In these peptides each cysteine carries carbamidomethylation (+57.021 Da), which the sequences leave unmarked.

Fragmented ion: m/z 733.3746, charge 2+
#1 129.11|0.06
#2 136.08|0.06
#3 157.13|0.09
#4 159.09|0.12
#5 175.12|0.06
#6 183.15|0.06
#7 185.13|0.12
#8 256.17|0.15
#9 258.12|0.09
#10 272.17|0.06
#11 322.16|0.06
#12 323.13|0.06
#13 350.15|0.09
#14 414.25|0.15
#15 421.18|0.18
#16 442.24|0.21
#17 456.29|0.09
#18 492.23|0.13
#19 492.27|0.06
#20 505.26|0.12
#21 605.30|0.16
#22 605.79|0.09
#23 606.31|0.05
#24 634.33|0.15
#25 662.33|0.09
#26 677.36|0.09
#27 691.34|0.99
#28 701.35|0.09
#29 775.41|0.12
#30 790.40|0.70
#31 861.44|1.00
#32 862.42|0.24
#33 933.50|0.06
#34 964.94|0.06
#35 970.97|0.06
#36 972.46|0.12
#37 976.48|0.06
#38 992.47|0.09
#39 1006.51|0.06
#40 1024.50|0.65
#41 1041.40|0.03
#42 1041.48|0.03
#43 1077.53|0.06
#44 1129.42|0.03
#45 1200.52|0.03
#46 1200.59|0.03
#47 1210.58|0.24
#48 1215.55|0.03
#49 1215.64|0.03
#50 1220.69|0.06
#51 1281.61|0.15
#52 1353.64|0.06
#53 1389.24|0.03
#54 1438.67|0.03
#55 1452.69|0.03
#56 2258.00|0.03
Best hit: IAAWYAVGETAASR
Posterior probability: 0.99
PTMs: none
Precursor error: -1.0 ppm
Backbone bonds with an ion: 8 of 13
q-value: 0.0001
Precursor neutral mass: 1464.735 Da
Ions assigned: 175.12 y1+, 634.33 y6+, 691.34 y7+, 790.40 y8+, 861.44 y9+, 1024.50 y10+, 1210.58 y11+, 605.79 y11++, 1281.61 y12+, 185.13 b2+, 256.17 b3+, 442.24 b4+, 605.30 b5+, 775.41 b7+, 1006.51 y10-H2O+, 157.13 a2+, 414.25 a4+, 258.12 int AW, 350.15 int WY, 136.08 immonium Y

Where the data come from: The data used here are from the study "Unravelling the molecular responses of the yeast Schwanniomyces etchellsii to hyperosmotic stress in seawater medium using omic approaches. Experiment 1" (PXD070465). Sample details: organism: Schwanniomyces etchellsii; strain: CECT 11406; material: yeast cells. The peptides come from proteins digested with trypsin. The data come from TripleTOF 6600+.